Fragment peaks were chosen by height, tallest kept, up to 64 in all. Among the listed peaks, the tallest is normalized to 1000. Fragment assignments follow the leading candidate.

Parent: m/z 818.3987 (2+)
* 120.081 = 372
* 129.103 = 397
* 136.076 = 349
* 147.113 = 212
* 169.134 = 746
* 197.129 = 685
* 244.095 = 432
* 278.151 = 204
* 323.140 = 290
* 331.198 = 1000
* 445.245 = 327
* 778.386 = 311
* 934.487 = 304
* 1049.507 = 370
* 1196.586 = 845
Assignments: 147.11: y1+; 331.20: y3+; 445.25: y4+; 778.39: y6+; 934.49: y8+; 1049.51: y9+; 1196.59: y10+; 244.10: b2+; 129.10: y1-H2O+; 323.14: b3-H2O+; 169.13: PV-CO internal; 197.13: PV internal; 120.08: immonium F
Ranking:
- ENPVFDGVFWNPSK (secure, 99%)
Mods: none
Molecular formula: C77H106N18O22
Mass error: +6.1 ppm
Intensity explained: 92%
Bonds covered: 8 of 13
Source protein: 1,4-alpha-glucan-branching enzyme (glgB, Q555Q9)
Protein's organism: Dictyostelium discoideum
Order not fixed by the main ion series: E1-N2, P3-V4, G7-V8, F9-W10, P12-S13

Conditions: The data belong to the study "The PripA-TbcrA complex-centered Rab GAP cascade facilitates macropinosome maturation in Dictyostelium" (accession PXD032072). Sample organism: Dictyostelium discoideum. The study identifies the PripA-TbcrA complex acting as a Rab GAP cascade during macropinosome maturation in Dictyostelium. Proteins bound to PripA-GFP were pulled down with anti-GFP beads, separated by SDS-PAGE, and each lane was cut into three slices for LC-MS/MS. The enzyme used for digestion was trypsin. Recorded with HCD fragmentation (instrument: Q Exactive).